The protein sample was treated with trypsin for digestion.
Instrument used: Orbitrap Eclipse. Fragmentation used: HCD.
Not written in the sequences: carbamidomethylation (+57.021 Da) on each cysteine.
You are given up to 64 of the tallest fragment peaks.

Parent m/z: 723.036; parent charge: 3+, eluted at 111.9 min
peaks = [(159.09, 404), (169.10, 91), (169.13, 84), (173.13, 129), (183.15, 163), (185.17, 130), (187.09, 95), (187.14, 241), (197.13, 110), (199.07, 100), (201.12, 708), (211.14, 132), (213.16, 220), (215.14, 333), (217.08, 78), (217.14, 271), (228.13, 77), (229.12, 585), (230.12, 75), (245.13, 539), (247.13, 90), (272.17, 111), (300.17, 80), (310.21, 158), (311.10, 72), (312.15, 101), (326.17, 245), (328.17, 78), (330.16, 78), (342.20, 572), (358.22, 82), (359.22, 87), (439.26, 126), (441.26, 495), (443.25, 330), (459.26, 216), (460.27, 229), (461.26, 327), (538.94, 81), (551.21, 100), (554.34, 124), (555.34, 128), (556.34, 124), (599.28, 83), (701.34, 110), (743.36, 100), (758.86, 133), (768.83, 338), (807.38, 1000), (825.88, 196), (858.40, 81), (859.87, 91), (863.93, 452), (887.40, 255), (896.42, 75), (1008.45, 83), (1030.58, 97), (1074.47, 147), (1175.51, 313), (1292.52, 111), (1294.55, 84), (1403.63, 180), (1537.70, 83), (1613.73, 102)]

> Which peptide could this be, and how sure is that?
DILVLPLDLTDTDSHEAATK
Reliability: 0.99

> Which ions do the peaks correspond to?
a2 201.12
b2 229.12
internal VLP 310.21
internal DLT-18 312.15
internal PLD 326.17
internal DLT 330.16
b3 342.20
internal LPLD 439.26
y7 743.36
y14^2 758.86
y15^2 807.38
y8 858.40
y16^2 863.93
y10 1074.47
y11 1175.51
y13 1403.63

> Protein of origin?
Dehydrogenase/reductase 7 (LOC100752553, G3IAP8), residues 104 to 123; number of other genes with the same peptide: 1.

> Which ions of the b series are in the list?
b2 and b3.

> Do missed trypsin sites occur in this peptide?
No, none.

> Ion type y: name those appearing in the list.
y7, y8, y10, y11, y13, y14, y15 and y16.